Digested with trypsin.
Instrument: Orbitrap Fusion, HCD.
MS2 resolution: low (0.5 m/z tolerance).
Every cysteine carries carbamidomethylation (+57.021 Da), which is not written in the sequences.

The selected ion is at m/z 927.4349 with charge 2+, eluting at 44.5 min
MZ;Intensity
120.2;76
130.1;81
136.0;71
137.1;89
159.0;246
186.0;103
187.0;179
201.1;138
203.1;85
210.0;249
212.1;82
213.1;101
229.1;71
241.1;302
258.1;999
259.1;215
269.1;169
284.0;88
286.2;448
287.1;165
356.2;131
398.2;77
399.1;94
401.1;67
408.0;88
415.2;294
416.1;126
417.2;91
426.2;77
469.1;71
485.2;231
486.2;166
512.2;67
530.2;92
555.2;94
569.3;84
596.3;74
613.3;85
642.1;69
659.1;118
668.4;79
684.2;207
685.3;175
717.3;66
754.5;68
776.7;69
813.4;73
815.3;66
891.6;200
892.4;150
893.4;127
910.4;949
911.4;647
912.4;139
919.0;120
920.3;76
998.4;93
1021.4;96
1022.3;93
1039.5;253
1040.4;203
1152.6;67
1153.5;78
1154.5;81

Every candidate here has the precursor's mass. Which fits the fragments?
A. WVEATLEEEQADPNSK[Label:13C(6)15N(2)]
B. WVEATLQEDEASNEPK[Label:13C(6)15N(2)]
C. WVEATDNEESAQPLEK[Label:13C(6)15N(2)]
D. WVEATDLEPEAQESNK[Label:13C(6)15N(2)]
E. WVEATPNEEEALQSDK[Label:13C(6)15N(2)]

Option D. For the b and y ions, the match counts are 6 for A, 5 for B, 6 for C, 14 for D and 6 for E.

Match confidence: 0.99
Peak assignments:
m/z 269.1: y2
m/z 356.2: y3
m/z 485.2: y4
m/z 613.3: y5
m/z 813.4: y7
m/z 910.4: y8
m/z 1039.5: y9
m/z 286.2: b2
m/z 415.2: b3
m/z 486.2: b4
m/z 815.3: b7
m/z 137.1: y1-18
m/z 596.3: y5-17
m/z 1021.4: y9-18
m/z 398.2: b3-17
m/z 469.1: b4-17
m/z 569.3: b5-18
m/z 1153.5: b10-17
m/z 258.1: a2
m/z 684.2: b6-18 or y6
m/z 911.4: y8+i
m/z 1040.4: y9+i